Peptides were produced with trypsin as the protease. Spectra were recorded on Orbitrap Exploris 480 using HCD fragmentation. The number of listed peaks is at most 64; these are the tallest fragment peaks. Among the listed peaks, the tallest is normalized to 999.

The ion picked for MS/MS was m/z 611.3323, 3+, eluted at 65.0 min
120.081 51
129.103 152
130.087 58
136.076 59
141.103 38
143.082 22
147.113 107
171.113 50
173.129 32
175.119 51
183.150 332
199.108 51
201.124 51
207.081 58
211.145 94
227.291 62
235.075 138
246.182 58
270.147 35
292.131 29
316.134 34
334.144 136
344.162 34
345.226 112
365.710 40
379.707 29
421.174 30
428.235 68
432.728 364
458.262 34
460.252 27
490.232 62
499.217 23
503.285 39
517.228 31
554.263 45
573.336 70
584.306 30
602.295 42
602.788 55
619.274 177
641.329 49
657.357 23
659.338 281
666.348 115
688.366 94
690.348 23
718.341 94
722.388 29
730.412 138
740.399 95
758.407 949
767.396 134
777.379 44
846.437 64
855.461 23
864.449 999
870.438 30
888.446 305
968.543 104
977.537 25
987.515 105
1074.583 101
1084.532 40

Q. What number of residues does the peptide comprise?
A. 17 amino acid residues.

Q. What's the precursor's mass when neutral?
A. 1830.975 Da, obtained as 3 × (m/z − 1.00728).

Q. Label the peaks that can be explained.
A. 147.113 (y(1)) | 246.182 (y(2)) | 503.285 (y(4)) | 666.348 (y(5)) | 767.396 (y(6)) | 864.449 (y(7)) | 432.728 (y(7)++) | 977.537 (y(8)) | 1074.583 (y(9)) | 458.262 (b(4)) | 659.338 (b(7)) | 758.407 (b(8)) | 379.707 (b(8)++) | 855.461 (b(9)) | 428.235 (b(9)++) | 968.543 (b(10)) | 129.103 (y(1)-H2O) | 130.087 (y(1)-NH3) | 846.437 (y(7)-H2O) | 584.306 (b(6)-H2O) | 641.329 (b(7)-H2O) | 740.399 (b(8)-H2O) | 730.412 (a(8)) | 171.113 (PT-CO internal) | 183.150 (PI-CO internal) | 199.108 (PT internal) | 211.145 (PI internal) | 292.131 (YQ internal) | 421.174 (YQE internal) | 490.232 (PTYQ internal) | 619.274 (PTYQE internal) | 718.341 (PTYQEV internal) | 136.076 (imm(Y))

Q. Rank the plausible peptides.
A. {"KLTDGSGVPIPTYQEVK": "near certain, 99%"}

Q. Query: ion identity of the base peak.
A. At m/z 864.449: y(7), corresponding to the last 7 residues (PTYQEVK), charge 1+.

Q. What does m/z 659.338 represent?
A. m/z: 659.338 | Ion: b(7) | Description: the first 7 residues (KLTDGSG), charge 1+

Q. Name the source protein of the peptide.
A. Branched-chain-amino-acid aminotransferase-like protein 2 (At5g27410, Q9ASR4), residues 537 to 553; number of other genes with the same peptide: 3.

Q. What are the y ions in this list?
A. y1, y2, y4, y5, y6, y7, y8 and y9.